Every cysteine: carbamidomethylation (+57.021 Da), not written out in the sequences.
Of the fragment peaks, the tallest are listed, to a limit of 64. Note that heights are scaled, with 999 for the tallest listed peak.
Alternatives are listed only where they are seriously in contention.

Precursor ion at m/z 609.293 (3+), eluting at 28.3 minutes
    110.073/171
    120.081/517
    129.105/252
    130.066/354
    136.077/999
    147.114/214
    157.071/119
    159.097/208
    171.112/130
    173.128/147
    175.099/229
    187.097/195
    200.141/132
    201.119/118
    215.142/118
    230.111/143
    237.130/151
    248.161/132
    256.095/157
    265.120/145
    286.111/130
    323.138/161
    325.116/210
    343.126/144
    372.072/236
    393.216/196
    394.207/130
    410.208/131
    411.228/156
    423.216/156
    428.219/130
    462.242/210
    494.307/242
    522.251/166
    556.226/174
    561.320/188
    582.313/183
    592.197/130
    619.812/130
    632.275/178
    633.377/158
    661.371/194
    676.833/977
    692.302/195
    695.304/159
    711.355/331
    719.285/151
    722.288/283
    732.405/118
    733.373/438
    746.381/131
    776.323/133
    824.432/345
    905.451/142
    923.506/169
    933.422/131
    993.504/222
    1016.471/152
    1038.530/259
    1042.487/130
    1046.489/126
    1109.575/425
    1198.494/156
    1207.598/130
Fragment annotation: 147.114: y1 | 582.313: y4 | 711.355: y5 | 824.432: y6 | 923.506: y7 | 1038.530: y8 | 1109.575: y9 | 619.812: y10++ | 676.833: y11++ | 733.373: y12++ | 129.105: y1-H2O | 256.095: b3-H2O | 343.126: b4-H2O | 428.219: internal INEA | 120.081: immonium F
Likeliest peptide: EGSSINEADVLEFCKK 0.99
Modified residues: only the fixed ones; Formula: C77H124N20O29S; Cleavages seen: 10 of 15; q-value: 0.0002; Source protein: Oxalate--CoA ligase (E6C27_scaffold44G002700, A0A5A7THK1)

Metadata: The sample was prepared from Cucumis melo var. momordica. Phloem sap EVs purified, processed by automated SP3 on carboxylate magnetic beads, trypsin digested; nanoLC C18 60 min gradient on TripleTOF 6600plus, data-dependent acquisition. Conditions of this sample: material: phloem sap extracellular vesicles. Proteolytic enzyme: trypsin. For these measurements the instrument was TripleTOF 5600.